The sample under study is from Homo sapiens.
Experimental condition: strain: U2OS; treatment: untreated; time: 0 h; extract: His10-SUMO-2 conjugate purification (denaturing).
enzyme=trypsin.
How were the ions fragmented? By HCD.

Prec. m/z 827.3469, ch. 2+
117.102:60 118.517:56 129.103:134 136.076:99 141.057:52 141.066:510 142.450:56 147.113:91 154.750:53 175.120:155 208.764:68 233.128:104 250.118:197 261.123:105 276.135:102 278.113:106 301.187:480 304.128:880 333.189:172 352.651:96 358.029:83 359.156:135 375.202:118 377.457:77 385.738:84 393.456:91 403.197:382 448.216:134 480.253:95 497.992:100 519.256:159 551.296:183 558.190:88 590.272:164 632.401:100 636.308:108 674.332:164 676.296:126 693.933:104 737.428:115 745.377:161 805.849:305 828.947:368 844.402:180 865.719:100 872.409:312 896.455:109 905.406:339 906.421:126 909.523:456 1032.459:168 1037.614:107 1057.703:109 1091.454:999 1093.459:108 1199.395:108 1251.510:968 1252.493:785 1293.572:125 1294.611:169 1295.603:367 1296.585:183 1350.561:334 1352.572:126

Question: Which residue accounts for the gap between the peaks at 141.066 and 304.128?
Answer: The spacing comes out at 163.062. That corresponds to tyrosine (Y), residue mass 163.063.

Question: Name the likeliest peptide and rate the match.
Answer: (+43.01)-PYVC(+57.02)GEC(+57.02)GHAFSAR (99%)

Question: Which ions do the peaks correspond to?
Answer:
y1	175.120
y3	333.189
y4	480.253
y5	551.296
y7	745.377
y8	905.406
y10	1091.454
y11	1251.510
y12	1350.561
b1	141.066
b2	304.128
b3	403.197
a2	276.135
a3	375.202
immonium Y	136.076

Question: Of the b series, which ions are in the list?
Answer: b1, b2 and b3.

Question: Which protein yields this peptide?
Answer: Zinc finger protein 250 (ZNF250, P15622), residues 450 to 463.

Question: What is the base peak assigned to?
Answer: The ion at m/z 1091.454 is y10, corresponding to the last 10 residues (GECGHAFSAR), charge 1+.